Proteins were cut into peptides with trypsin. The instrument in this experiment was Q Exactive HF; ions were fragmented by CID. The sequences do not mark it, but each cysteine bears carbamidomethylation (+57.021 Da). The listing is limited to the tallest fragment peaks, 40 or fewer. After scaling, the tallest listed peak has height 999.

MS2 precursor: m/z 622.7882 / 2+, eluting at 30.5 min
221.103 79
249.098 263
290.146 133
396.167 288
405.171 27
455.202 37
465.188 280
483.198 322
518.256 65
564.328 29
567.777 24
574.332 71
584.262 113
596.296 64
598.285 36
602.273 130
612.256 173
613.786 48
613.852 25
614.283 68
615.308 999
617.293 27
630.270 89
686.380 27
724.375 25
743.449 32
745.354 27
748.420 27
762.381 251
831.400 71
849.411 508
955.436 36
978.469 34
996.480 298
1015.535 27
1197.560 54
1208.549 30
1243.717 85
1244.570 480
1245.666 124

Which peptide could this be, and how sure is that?
1. (-17.03)-QHFSFPLDDR: 99%

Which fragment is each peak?
221.103 = a2; 249.098 = b2; 290.146 = y2; 396.167 = b3; 405.171 = y3; 455.202 = a4; 465.188 = b4-H2O; 483.198 = b4; 518.256 = y4; 598.285 = y5-NH3; 602.273 = a5; 612.256 = b5-H2O; 613.786 = p-H2O++; 614.283 = p-NH3++; 615.308 = y5; 630.270 = b5; 745.354 = y6-NH3; 762.381 = y6; 831.400 = y7-H2O; 849.411 = y7; 955.436 = b8; 978.469 = y8-H2O; 996.480 = y8; 1244.570 = p

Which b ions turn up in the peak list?
b2, b3, b4, b5 and b8.

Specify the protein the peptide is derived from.
Myb-binding protein 1A (Mybbp1a, Q7TPV4), residues 497 to 506.

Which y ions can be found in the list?
y2, y3, y4, y5, y6, y7 and y8.